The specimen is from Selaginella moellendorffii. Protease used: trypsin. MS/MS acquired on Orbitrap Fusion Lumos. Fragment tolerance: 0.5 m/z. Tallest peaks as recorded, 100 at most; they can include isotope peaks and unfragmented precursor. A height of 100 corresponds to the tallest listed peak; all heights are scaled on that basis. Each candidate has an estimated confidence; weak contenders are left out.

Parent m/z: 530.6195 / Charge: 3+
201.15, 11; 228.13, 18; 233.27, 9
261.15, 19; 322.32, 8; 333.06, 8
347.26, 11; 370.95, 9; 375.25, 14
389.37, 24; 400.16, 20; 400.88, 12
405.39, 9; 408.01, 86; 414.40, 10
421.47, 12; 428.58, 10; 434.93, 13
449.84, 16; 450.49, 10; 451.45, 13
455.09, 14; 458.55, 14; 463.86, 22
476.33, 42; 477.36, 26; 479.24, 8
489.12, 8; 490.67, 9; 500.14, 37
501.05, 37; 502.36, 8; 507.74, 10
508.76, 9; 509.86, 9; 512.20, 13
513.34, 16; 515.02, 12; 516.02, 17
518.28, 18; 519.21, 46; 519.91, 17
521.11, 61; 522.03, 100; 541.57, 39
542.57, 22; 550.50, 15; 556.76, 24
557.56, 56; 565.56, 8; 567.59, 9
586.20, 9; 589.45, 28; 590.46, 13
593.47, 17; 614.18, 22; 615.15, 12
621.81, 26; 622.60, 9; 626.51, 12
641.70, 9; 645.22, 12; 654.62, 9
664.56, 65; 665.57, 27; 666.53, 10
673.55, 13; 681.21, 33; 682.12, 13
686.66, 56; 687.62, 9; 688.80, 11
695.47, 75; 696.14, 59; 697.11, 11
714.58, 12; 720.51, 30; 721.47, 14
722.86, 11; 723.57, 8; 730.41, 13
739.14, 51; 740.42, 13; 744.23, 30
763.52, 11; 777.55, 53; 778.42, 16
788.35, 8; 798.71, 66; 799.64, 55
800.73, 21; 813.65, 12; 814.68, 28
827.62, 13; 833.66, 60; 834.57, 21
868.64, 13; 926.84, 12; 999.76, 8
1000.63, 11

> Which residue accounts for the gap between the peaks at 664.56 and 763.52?
The residue mass of valine (V) is 99.07, which matches the gap of 98.96.

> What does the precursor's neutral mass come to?
Neutral mass = 3 × (m/z − 1.00728) = 1588.837 Da.

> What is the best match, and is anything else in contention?
LSYIHNVVNEVFR
ID confidence: almost certain

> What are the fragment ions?
y11(2+) at 695.47; y5 at 664.56; b9(2+) at 521.11; y9(2+) at 557.56; y12(2+) at 739.14; y5 M+1 at 665.57; y10(2+) or b5 at 614.18; b2 at 201.15; y6 at 763.52; b7(2+) at 414.40; y2 at 322.32

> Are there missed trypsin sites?
None were missed.